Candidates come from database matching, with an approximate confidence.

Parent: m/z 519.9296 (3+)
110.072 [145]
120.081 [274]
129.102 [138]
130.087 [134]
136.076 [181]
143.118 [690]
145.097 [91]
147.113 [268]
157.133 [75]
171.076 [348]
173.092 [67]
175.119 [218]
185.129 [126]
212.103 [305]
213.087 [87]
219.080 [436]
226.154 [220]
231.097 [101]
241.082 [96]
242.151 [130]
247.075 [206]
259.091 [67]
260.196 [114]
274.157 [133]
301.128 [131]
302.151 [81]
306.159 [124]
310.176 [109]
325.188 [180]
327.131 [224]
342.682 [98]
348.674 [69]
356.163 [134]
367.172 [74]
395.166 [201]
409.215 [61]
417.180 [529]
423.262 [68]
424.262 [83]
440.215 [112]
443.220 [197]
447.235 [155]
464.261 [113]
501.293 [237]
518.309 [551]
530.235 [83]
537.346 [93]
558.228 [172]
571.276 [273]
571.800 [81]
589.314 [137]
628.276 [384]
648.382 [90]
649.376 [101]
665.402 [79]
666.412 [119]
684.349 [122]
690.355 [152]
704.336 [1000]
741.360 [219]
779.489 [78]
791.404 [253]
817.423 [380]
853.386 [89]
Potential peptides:
  [+57.0215]-IMDPNIIGAEHYK | 0.75
Observed mass: 1556.767 Da
What each peak is: 110.072 imm H; 129.102 y1-H2O; 130.087 y1-NH3; 136.076 imm Y; 143.118 a1; 147.113 y1; 242.151 internal IGA; 274.157 a2; 302.151 b2; 310.176 y2; 325.188 internal PNI; 327.131 internal DPN; 395.166 internal GAEH; 409.215 y7++; 417.180 b3; 440.215 internal DPNI; 447.235 y3; 628.276 b5; 704.336 y6; 741.360 b6; 817.423 y7

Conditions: Biological source: Psylliodes chrysocephalus. Sample details: material: whole body, adult females (pool of 4). For digestion, trypsin was used. Run on Q Exactive, fragmented with HCD.